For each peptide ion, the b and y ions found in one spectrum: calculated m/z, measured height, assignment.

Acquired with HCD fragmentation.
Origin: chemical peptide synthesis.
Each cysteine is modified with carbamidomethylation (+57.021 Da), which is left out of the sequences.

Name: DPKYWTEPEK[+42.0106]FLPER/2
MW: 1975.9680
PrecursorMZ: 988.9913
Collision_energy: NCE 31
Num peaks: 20
175.119 80 y1
213.087 100 b2
341.182 220 b3
401.214 260 y3
504.245 290 b4
514.298 80 y4
529.287 40 y8²⁺
661.367 70 y5
690.325 90 b5
791.372 40 b6
831.472 110 y6
882.951 150 y13²⁺
920.415 60 b7
931.478 549 y14²⁺
960.515 30 y7
1057.568 999 y8
1186.610 340 y9
1287.658 699 y10
1473.737 719 y11
1636.801 430 y12

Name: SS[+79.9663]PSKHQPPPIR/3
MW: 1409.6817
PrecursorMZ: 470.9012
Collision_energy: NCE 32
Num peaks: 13
175.119 100 y1
241.658 90 y4²⁺
255.038 40 b2
290.184 330 y5²⁺
385.256 170 y3
422.743 50 y7²⁺
482.309 430 y4
486.791 10 y8²⁺
530.307 50 y9²⁺
578.833 100 y10²⁺
579.361 999 y5
707.420 70 y6
844.479 40 y7

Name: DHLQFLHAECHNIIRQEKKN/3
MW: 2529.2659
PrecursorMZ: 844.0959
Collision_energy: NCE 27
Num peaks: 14
133.061 143 y1
253.093 999 b2
261.156 285 y2
366.177 571 b3
494.236 285 b4
641.304 285 b5
754.388 285 b6
820.420 285 y13²⁺
888.950 428 y14²⁺
945.492 285 y15²⁺
1019.026 428 y16²⁺
1083.055 571 y17²⁺
1135.566 285 b18²⁺
1139.597 571 y18²⁺

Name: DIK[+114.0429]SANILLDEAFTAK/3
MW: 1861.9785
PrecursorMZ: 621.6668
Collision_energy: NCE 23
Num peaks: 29
147.113 20 y1
218.150 20 y2
229.118 120 b2
319.198 60 y3
372.188 30 b6²⁺
391.190 20 y7²⁺
428.730 250 b7²⁺
447.732 180 y8²⁺
466.266 100 y4
485.272 300 b8²⁺
504.274 130 y9²⁺
537.303 120 y5
541.814 120 b9²⁺
560.816 20 y10²⁺
599.327 30 b10²⁺
629.325 40 b5
653.356 10 y12²⁺
663.849 30 b11²⁺
666.346 140 y6
699.367 30 b12²⁺
743.368 220 b6
781.373 829 y7
817.941 280 y14²⁺
823.425 10 b14²⁺
856.452 629 b7
894.457 999 y8
969.536 280 b8
1007.541 210 y9
1082.620 10 b9

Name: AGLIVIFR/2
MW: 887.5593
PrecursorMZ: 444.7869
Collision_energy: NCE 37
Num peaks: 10
129.066 50 b2
175.119 380 y1
242.150 270 b3
322.187 130 y2
355.234 20 b4
435.271 320 y3
534.340 999 y4
647.424 589 y5
760.508 50 y6
817.529 80 y7

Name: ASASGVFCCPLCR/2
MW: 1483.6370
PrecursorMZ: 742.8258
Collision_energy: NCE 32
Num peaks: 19
159.076 120 b2
175.119 110 y1
230.114 20 b3
317.146 40 b4
335.150 90 y2
374.167 60 b5
433.177 30 y6²⁺
448.234 20 y3
473.235 50 b6
506.712 70 y7²⁺
545.286 320 y4
620.304 10 b7
705.317 280 y5
865.348 480 y6
1012.416 999 y7
1111.484 130 y8
1168.506 260 y9
1255.538 160 y10
1326.575 40 y11

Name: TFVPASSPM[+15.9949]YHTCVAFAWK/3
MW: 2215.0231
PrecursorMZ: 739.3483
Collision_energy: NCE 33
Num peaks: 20
147.113 150 y1
249.123 999 b2
333.192 220 y2
348.192 80 b3
404.229 130 y3
551.298 90 y4
622.335 80 y5
715.323 10 y11²⁺
721.403 30 y6
763.850 200 y12²⁺
807.366 70 y13²⁺
850.882 100 y14²⁺
881.434 60 y7
886.400 90 y15²⁺
934.434 10 b9
934.927 210 y16²⁺
982.482 90 y8
1119.540 80 y9
1282.604 30 y10
1526.692 10 y12

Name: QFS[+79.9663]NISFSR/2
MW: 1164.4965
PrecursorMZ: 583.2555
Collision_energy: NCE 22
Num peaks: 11
175.119 60 y1
262.151 220 y2
276.134 90 b2
409.219 270 y3
496.251 999 y4
519.226 10 y8²⁺
609.336 160 y5
670.260 40 b5
723.378 90 y6
890.377 180 y7
1037.445 30 y8